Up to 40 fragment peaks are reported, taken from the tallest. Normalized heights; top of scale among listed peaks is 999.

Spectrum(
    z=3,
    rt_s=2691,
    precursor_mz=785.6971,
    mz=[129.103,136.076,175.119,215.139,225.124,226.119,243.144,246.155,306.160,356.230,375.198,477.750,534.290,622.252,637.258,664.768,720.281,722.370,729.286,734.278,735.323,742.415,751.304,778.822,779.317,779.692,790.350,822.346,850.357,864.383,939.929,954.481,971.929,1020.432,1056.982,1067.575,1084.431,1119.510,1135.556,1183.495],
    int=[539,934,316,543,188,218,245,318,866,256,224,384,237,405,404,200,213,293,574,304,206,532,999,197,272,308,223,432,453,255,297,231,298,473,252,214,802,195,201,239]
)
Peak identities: y_1 +R (175.12), y_2 +A (246.16), y_3 +E (375.20), y_13++ (822.35), y_16++ +DAI (971.93), y_18++ +GL (1056.98), y_10-NH3++ (637.26), y_13-CH4SO++ (790.35), y_16-CH4SO++ (939.93), b_2-H2O (225.12), a_2 (215.14), p-H2O+++ (779.69)
Likeliest peptide: ELGLDAIHDTVHEM(ox)C(cam)KDEAR (confidence 0.90)
Modified residues: oxidation on M14 and carbamidomethylation on C15
Calculated monoisotopic mass: 2354.0631 Da
Share of listed intensity explained: 26%
Backbone bonds with an ion: 6 of 19
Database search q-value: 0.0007
Observed mass: 2354.069 Da
Order not shown by the fragments: E1-L2, G3-L4, D5-I7, H8-D17

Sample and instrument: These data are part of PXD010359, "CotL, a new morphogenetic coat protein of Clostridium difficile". This one is from Clostridioides difficile 630. Digestion was done with trypsin. Note that the data were acquired on Q Exactive HF with HCD fragmentation.